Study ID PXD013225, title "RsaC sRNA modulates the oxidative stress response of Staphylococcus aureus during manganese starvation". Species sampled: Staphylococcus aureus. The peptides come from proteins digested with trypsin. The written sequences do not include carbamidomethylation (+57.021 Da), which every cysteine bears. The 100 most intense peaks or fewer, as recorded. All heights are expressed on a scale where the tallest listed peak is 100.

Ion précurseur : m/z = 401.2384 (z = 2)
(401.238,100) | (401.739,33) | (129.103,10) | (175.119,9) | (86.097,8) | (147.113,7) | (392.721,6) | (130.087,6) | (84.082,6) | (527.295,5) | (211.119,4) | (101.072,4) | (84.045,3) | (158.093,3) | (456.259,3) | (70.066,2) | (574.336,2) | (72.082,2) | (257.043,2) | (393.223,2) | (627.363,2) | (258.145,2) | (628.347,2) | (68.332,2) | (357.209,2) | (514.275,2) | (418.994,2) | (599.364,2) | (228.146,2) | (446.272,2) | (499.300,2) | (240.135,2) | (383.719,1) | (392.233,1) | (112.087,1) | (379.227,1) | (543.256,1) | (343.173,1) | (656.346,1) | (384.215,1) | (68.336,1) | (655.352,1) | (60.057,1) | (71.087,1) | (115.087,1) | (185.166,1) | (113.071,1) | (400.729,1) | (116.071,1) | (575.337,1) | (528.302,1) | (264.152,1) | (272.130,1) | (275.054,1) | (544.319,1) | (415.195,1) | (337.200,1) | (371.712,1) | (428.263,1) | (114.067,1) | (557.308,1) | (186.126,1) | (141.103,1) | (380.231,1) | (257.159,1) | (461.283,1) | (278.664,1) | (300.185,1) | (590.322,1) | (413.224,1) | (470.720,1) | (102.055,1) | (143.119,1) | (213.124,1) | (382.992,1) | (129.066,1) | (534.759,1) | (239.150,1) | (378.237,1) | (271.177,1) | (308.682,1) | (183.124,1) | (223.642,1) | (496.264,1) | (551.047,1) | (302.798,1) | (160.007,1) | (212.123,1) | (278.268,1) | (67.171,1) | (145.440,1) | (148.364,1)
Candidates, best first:
1) ARQGTIR | 99%
Modified residues: none
Elemental formula: C32H60N14O10
Theoretical neutral mass: 800.4617 Da
Error: +0.7 ppm
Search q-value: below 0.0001
From protein: Large ribosomal subunit protein uL4 (rplD, P61058)
Protein's organism: Staphylococcus aureus
Precursor neutral mass: 800.462 Da
Fragment assignments: Q-NH3 immonium 84.045, L/I immonium 86.097, Q immonium 101.072, R-NH3 immonium 112.087, y(1)-NH3 158.093, y(1) 175.119, b(2)-NH3 211.119, b(2)-NH3 iso1 212.123, y(4) 2+ 223.642, b(2) 228.146, y(2)-NH3 271.177, y(5)-H2O 2+ 278.664, y(6)-NH3 2+ 357.209, p-H2O 2+ 392.233, p-NH3 2+ 392.721, p-NH3 2+ iso1 393.223, p 2+ 401.238, p 2+ iso1 401.739, b(4) 413.224, y(4)-H2O 428.263, y(4) 446.272, b(5)-H2O 496.264, b(5) 514.275, y(5)-NH3 557.308, y(5) 574.336, y(5) iso1 575.337, a(6) 599.364, b(6) 627.363